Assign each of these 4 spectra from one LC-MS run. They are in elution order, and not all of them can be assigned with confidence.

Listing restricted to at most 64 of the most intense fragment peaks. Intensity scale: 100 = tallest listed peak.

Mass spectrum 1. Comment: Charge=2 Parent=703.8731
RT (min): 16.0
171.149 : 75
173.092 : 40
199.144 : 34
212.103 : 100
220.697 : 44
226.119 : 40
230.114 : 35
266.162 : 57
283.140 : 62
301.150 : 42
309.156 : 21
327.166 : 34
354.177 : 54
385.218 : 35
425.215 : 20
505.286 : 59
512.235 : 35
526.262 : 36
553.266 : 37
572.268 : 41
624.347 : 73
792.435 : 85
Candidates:
1) GATAAATAPAPAAHKT | 90%
Molecular formula: C60H99N19O20 | Monoisotopic mass: 1405.7314 Da | Matched intensity: 66% | Bond coverage: 5 of 15 | Organism: Equus caballus
Peak assignments:
171.149 : 75 "none"
173.092 : 40 "internal AT"
199.144 : 34 "none"
212.103 : 100 "b3-H2O"
220.697 : 44 "none"
226.119 : 40 "none"
230.114 : 35 "b3"
266.162 : 57 "internal HK"
283.140 : 62 "b4-H2O"
301.150 : 42 "b4"
309.156 : 21 "none"
327.166 : 34 "none"
354.177 : 54 "b5-H2O"
385.218 : 35 "y3"
425.215 : 20 "b6-H2O"
505.286 : 59 "internal PAAHK"
512.235 : 35 "none"
526.262 : 36 "b7-H2O"
553.266 : 37 "none"
572.268 : 41 "none"
624.347 : 73 "y6"
792.435 : 85 "y8"

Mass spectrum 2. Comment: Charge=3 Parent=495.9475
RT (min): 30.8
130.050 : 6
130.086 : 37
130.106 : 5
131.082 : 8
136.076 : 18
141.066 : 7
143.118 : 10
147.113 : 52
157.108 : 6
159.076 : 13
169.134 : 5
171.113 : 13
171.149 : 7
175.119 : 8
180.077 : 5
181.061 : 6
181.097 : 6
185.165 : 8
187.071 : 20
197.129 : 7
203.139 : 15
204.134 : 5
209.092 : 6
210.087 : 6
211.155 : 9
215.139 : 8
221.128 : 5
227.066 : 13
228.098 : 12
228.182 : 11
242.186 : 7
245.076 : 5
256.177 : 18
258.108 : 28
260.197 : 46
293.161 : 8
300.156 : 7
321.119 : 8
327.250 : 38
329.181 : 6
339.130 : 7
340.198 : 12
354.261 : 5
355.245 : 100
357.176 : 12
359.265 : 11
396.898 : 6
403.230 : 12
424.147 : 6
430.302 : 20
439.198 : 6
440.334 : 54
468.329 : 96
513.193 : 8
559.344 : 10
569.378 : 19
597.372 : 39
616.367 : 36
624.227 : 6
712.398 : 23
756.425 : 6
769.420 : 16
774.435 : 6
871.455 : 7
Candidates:
1) RVVIEDGTGEAVLK | 99%
Molecular formula: C64H112N18O22 | Monoisotopic mass: 1484.8199 Da | Matched intensity: 76% | Bond coverage: 12 of 13 | Organism: Equus caballus
Peak assignments:
130.050 : 6 "none"
130.086 : 37 "y1-NH3"
130.106 : 5 "none"
131.082 : 8 "internal GT-CO"
136.076 : 18 "none"
141.066 : 7 "internal GT-H2O"
143.118 : 10 "internal AV-CO"
147.113 : 52 "y1"
157.108 : 6 "none"
159.076 : 13 "internal GT"
169.134 : 5 "none"
171.113 : 13 "internal AV"
171.149 : 7 "none"
175.119 : 8 "none"
180.077 : 5 "none"
181.061 : 6 "none"
181.097 : 6 "none"
185.165 : 8 "none"
187.071 : 20 "internal GE"
197.129 : 7 "none"
203.139 : 15 "none"
204.134 : 5 "none"
209.092 : 6 "none"
210.087 : 6 "none"
211.155 : 9 "none"
215.139 : 8 "none"
221.128 : 5 "none"
227.066 : 13 "internal ED-H2O"
228.098 : 12 "none"
228.182 : 11 "a2"
242.186 : 7 "y2-H2O"
245.076 : 5 "internal ED"
256.177 : 18 "b2"
258.108 : 28 "internal GEA"
260.197 : 46 "y2"
293.161 : 8 "none"
300.156 : 7 "internal EAV"
321.119 : 8 "none"
327.250 : 38 "a3"
329.181 : 6 "none"
339.130 : 7 "none"
340.198 : 12 "none"
354.261 : 5 "none"
355.245 : 100 "b3"
357.176 : 12 "internal GEAV"
359.265 : 11 "y3"
396.898 : 6 "none"
403.230 : 12 "none"
424.147 : 6 "none"
430.302 : 20 "y4"
439.198 : 6 "none"
440.334 : 54 "a4"
468.329 : 96 "b4"
513.193 : 8 "none"
559.344 : 10 "y5"
569.378 : 19 "a5"
597.372 : 39 "b5"
616.367 : 36 "y6"
624.227 : 6 "none"
712.398 : 23 "b6"
756.425 : 6 "y8-H2O"
769.420 : 16 "b7"
774.435 : 6 "y8"
871.455 : 7 "y9-H2O"

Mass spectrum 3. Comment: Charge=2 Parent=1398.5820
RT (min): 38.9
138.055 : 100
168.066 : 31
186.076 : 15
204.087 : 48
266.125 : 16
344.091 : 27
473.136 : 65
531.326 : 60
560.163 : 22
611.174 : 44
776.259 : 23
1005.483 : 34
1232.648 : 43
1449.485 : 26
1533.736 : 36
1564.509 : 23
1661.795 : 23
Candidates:
1) C(pyrocam)AEESC(cam)FMHQADDKVTEEDRLDK | 40%
2) something else | 60%
Peak assignments:
138.055 : 100 "none"
168.066 : 31 "none"
186.076 : 15 "none"
204.087 : 48 "none"
266.125 : 16 "internal HQ"
344.091 : 27 "b3"
473.136 : 65 "b4"
531.326 : 60 "y4"
560.163 : 22 "b5"
611.174 : 44 "none"
776.259 : 23 "none"
1005.483 : 34 "y8"
1232.648 : 43 "y10"
1449.485 : 26 "b12"
1533.736 : 36 "y13"
1564.509 : 23 "b13"
1661.795 : 23 "y14"

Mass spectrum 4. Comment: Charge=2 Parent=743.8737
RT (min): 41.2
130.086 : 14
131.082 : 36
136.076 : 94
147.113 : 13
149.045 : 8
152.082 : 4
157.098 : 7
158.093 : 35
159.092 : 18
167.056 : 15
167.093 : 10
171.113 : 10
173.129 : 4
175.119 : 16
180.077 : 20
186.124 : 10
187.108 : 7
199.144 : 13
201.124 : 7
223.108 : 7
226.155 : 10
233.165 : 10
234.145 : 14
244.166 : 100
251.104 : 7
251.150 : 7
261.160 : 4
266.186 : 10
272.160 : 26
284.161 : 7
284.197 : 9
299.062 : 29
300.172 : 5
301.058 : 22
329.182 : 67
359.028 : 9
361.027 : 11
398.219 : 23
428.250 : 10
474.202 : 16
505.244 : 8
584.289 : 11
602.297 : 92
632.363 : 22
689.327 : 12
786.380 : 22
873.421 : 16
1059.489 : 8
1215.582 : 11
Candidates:
1) (cam)-TIGVWSPSPPTC(cam)K | 70%
2) something else | 30%
Peak assignments:
130.086 : 14 "y1-NH3"
131.082 : 36 "a1"
136.076 : 94 "none"
147.113 : 13 "y1"
149.045 : 8 "none"
152.082 : 4 "none"
157.098 : 7 "internal GV"
158.093 : 35 "none"
159.092 : 18 "Imm-W"
167.056 : 15 "none"
167.093 : 10 "none"
171.113 : 10 "internal IG"
173.129 : 4 "none"
175.119 : 16 "none"
180.077 : 20 "none"
186.124 : 10 "none"
187.108 : 7 "none"
199.144 : 13 "none"
201.124 : 7 "none"
223.108 : 7 "none"
226.155 : 10 "none"
233.165 : 10 "none"
234.145 : 14 "none"
244.166 : 100 "a2"
251.104 : 7 "none"
251.150 : 7 "none"
261.160 : 4 "none"
266.186 : 10 "none"
272.160 : 26 "b2"
284.161 : 7 "none"
284.197 : 9 "none"
299.062 : 29 "none"
300.172 : 5 "none"
301.058 : 22 "none"
329.182 : 67 "b3"
359.028 : 9 "none"
361.027 : 11 "none"
398.219 : 23 "none"
428.250 : 10 "b4"
474.202 : 16 "none"
505.244 : 8 "y4"
584.289 : 11 "y5-H2O"
602.297 : 92 "y5"
632.363 : 22 "none"
689.327 : 12 "y6"
786.380 : 22 "y7"
873.421 : 16 "y8"
1059.489 : 8 "y9"
1215.582 : 11 "y11"

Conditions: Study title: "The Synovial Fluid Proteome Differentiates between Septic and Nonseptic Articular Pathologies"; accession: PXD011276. The material is from Equus caballus. Experimental condition: material: synovial fluid; health: healthy; collection: post mortem, abattoir; extract: ProteoMiner low-abundance protein enrichment, on-bead tryptic digest. Digest: trypsin. Which instrument? Q Exactive.